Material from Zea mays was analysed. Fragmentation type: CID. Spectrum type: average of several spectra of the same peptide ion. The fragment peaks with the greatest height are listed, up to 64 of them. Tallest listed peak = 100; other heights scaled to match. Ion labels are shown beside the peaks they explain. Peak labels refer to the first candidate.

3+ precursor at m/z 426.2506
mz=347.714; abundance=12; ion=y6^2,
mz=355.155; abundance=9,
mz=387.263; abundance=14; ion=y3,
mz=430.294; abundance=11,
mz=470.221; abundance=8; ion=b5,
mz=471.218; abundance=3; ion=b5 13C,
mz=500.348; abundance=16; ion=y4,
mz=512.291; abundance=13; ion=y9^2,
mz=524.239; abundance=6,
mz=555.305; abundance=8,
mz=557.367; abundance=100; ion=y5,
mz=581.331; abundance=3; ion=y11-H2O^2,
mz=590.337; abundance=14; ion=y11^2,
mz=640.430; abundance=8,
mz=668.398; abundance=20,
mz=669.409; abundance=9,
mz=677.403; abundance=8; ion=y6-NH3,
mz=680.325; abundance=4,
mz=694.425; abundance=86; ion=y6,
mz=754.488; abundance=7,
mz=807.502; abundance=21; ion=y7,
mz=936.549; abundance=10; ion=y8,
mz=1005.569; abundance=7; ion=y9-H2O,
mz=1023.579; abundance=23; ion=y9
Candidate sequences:
1. PGVSELHGLVLR, confident
Modified residues: none; Molecular formula: C57H97N17O16; Monoisotopic mass: 1275.7299 Da; Explained intensity: 81%